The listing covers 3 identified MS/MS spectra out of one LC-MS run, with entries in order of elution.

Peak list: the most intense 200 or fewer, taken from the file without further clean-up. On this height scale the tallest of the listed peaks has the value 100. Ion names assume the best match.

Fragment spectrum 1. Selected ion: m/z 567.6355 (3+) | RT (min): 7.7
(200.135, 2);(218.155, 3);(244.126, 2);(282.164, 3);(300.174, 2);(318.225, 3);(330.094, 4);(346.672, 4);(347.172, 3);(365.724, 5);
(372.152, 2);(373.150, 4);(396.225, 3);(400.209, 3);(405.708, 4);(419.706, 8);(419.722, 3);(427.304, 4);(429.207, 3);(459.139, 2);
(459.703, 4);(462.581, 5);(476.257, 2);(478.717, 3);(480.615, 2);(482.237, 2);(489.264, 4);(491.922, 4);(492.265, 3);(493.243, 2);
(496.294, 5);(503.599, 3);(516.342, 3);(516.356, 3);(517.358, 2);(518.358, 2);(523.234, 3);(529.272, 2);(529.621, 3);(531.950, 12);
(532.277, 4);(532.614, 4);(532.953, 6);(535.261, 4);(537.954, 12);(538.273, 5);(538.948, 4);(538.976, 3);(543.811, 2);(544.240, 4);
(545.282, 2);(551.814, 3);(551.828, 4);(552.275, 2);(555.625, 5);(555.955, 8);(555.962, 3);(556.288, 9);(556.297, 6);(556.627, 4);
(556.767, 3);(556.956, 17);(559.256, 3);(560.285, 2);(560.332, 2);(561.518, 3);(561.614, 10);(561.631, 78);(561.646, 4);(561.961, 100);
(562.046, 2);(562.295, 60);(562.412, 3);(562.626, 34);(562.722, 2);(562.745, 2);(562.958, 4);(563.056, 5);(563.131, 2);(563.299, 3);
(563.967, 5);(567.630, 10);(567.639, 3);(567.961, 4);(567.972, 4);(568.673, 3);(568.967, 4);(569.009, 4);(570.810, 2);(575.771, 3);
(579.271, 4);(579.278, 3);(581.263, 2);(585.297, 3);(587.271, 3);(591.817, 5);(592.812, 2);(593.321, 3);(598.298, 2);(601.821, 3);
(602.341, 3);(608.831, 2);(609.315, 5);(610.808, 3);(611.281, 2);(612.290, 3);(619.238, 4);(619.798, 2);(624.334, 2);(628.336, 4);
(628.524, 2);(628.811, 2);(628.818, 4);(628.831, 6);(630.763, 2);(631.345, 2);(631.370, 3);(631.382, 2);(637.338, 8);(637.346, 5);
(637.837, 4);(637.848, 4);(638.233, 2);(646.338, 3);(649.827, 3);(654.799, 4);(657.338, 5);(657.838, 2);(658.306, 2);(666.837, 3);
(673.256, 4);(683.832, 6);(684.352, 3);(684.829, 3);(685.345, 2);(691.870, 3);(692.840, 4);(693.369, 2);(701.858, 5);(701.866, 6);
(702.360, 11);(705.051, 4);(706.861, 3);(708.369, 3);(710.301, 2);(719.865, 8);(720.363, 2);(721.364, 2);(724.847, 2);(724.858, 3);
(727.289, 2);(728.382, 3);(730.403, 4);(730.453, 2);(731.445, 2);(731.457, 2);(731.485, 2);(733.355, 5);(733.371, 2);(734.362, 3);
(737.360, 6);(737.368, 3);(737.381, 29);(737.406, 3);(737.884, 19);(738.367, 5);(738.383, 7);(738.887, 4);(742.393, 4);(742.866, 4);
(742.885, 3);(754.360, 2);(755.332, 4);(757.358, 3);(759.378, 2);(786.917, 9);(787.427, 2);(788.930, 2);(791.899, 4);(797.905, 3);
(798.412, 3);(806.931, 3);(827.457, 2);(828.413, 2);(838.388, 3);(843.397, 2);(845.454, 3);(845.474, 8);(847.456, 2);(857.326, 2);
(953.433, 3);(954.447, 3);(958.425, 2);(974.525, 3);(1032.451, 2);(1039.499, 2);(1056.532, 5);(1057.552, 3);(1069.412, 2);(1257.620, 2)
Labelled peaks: y5 at 516.342, y6 at 631.370, y7 at 730.453, y7++ at 365.724, y8 at 845.474, y9 at 974.525, y10++ at 551.814, y11++ at 608.831, y12++ at 637.338, y13++ at 701.866, y14++ at 737.381, y14+++ at 491.922, y15++ at 786.917, b13++ at 692.840, y8-H2O at 827.457, y12-H2O++ at 628.336, y12-NH3++ at 628.831, y14-H2O++ at 728.382, b6-H2O at 581.263, b8-H2O++ at 419.706, b9-H2O at 953.433, b13-H2O++ at 683.832, b14-H2O++ at 733.355, b15-NH3++ at 797.905, precursor-H2O+++ at 561.631, precursor-NH3+++ at 561.961, precursor+++ at 567.630, int(AEGN) at 372.152, int(KAVK) at 427.304, int(EGNK) at 429.207, precursor-NH3+++ isotope at 562.295, precursor-NH3+++ 2nd isotope at 562.626, precursor-NH3+++ 3rd isotope at 562.958, precursor+++ isotope at 567.961, y12++ isotope at 637.837, y14++ isotope at 737.884, y14++ 2nd isotope at 738.383, y14++ 3rd isotope at 738.887, b15-NH3++ isotope at 798.412
Assignment: QVAEGNKEDVDKAVKA [0.99]

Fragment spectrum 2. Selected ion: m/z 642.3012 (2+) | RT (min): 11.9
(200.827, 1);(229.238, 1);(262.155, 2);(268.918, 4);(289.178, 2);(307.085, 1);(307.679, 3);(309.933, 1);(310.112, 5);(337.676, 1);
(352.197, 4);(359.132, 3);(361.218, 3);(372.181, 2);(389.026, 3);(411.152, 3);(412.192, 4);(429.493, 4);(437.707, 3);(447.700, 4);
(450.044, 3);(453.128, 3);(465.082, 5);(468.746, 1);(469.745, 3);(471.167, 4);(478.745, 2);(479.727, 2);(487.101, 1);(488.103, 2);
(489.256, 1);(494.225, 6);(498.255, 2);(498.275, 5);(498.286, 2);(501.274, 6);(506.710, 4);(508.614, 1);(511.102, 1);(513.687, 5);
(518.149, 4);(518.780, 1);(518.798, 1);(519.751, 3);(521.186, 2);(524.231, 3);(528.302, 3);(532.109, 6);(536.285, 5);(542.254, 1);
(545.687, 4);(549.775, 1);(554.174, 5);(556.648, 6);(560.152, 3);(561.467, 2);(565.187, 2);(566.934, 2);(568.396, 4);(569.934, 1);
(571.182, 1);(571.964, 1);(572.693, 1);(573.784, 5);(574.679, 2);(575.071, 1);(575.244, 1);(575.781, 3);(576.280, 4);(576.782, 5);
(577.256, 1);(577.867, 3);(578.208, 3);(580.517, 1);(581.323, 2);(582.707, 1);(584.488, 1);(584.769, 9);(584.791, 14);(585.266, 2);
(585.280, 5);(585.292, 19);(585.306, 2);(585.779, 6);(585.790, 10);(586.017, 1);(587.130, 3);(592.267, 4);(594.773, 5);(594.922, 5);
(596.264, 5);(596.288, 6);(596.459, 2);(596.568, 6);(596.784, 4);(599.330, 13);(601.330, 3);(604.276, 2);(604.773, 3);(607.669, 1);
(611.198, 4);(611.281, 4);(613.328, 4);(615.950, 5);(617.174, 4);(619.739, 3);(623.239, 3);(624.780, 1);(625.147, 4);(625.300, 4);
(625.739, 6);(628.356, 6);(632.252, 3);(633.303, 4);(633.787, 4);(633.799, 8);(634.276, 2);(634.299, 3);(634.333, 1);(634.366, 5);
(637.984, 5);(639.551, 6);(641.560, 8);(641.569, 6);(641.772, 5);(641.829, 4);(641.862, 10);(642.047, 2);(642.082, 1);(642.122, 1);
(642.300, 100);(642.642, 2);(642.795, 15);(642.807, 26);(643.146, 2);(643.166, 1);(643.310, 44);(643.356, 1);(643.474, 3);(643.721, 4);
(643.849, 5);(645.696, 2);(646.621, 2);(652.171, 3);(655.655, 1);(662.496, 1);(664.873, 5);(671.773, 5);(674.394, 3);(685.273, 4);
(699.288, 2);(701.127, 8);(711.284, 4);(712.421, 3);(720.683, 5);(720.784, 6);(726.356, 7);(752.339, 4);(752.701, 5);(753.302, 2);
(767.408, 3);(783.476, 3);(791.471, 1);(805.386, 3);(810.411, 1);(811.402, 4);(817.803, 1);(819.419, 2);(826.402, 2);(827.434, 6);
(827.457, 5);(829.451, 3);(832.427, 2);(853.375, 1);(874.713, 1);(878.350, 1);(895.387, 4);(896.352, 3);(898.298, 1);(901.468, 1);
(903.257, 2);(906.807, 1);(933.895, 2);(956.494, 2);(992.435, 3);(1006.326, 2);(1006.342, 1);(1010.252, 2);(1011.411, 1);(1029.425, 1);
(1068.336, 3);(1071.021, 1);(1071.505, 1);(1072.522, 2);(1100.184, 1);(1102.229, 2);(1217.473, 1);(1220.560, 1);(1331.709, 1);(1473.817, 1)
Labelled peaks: y2 at 262.155, y3 at 361.218, y4 at 498.275, y5 at 599.330, y6 at 712.421, y7 at 827.434, y8 at 956.494, y8++ at 478.745, y9 at 1071.505, y10++ at 584.791, b6 at 685.273, y5-H2O at 581.323, y7-NH3 at 810.411, y8-H2O++ at 469.745, y10-H2O++ at 575.781, y10-NH3++ at 576.280, b5-H2O at 554.174, precursor-H2O++ at 633.303, precursor-NH3++ at 633.787, precursor++ at 642.300, y10-NH3++ isotope at 576.782, y10++ isotope at 585.292, y10++ 2nd isotope at 585.790, precursor++ isotope at 642.807
Assignment: DPDEDLTHVSR [0.99]

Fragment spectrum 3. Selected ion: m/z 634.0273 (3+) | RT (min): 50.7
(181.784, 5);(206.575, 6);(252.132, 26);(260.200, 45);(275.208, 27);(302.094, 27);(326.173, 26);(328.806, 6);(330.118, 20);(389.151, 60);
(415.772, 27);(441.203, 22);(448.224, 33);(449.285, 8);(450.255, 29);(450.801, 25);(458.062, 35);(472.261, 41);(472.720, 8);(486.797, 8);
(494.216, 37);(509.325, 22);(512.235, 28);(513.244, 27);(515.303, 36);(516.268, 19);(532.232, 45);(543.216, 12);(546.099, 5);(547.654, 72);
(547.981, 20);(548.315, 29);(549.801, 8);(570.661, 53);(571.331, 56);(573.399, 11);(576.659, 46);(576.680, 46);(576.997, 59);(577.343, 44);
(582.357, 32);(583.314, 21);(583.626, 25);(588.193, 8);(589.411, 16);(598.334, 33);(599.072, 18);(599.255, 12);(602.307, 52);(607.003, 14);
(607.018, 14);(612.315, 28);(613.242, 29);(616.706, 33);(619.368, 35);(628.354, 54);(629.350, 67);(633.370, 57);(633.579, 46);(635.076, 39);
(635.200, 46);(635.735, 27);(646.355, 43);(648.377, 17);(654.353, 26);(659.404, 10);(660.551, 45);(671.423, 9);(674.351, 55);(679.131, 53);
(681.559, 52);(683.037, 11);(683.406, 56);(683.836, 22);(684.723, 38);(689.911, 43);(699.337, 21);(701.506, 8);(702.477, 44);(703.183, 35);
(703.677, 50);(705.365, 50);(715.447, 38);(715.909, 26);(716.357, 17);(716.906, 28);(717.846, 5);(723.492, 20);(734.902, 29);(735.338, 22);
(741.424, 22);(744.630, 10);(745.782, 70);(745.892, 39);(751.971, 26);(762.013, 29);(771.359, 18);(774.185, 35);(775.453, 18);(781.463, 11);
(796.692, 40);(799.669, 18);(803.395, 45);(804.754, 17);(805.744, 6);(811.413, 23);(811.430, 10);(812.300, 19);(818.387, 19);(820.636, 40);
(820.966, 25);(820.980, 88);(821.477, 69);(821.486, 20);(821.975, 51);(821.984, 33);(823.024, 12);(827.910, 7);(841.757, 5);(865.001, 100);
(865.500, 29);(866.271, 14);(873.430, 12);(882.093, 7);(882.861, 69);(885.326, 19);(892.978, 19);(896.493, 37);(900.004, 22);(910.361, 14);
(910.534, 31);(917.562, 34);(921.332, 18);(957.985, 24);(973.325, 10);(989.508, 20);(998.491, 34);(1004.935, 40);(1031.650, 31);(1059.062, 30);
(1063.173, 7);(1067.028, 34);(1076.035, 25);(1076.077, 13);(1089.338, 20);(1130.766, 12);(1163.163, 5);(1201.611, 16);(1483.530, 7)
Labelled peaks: y2 at 260.200, y6 at 701.506, y7++ at 415.772, y8 at 917.562, y13++ at 715.909, y15++ at 820.980, y15+++ at 547.654, y17++ at 900.004, b8 at 771.359, precursor-NH3+++ at 628.354, y15++ isotope at 821.477, y15++ isotope at 821.486, y15++ 2nd isotope at 821.975, y15++ 2nd isotope at 821.984
Assignment: TASPLDDAVLSELKTVLK [0.90]

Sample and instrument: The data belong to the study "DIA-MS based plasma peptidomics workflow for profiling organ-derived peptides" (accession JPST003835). Organism of origin: Mus musculus. Sample details: material: liver; extract: endogenous peptide extract. Measurement was carried out with no protease digestion. Recorded on timsTOF HT.